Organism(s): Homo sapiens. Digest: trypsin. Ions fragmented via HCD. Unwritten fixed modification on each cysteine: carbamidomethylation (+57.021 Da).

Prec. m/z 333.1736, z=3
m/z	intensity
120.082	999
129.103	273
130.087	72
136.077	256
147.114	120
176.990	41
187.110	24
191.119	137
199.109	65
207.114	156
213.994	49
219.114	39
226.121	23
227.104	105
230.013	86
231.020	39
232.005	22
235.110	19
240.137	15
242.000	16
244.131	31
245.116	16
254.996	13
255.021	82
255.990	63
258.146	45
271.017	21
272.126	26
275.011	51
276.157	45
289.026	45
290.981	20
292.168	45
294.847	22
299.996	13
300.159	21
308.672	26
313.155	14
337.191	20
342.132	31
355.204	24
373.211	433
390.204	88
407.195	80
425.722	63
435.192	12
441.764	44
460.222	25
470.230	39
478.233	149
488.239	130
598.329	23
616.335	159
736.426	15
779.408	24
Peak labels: 147.114 -> y1 +K, 276.157 -> y2 +E, 373.211 -> y3 +P, 187.110 -> y3^2, 488.239 -> y4 +D, 616.335 -> y5 +K, 308.672 -> y5^2, 390.204 -> y6^2 +Y, 425.722 -> y7^2 +A, 219.114 -> b2 +FA, 313.155 -> b5^2 +YKD, 129.103 -> y1-H2O, 130.087 -> y1-NH3, 258.146 -> y2-H2O, 355.204 -> y3-H2O, 470.230 -> y4-H2O, 598.329 -> y5-H2O, 300.159 -> y5-NH3^2, 191.119 -> a2, 199.109 -> int. PE-CO, 207.114 -> int. AY-CO, 227.104 -> int. PE, 235.110 -> int. AY, 244.131 -> int. KD, 292.168 -> int. YK, 342.132 -> int. DPE, 407.195 -> int. YKD, 478.233 -> int. AYKD, 120.082 -> imm F, 136.077 -> imm Y
Putative peptide: FAYKDPEK 99%
Mods: none
Monoisotopic mass: 996.4916 Da
Precursor error: +7.3 ppm
Bond coverage: 7 of 7
Source protein: Structural maintenance of chromosomes protein 2 (SMC2, O95347)
Position in protein: 508-515
Precursor neutral mass: 996.499 Da
Residues the ladder does not order: none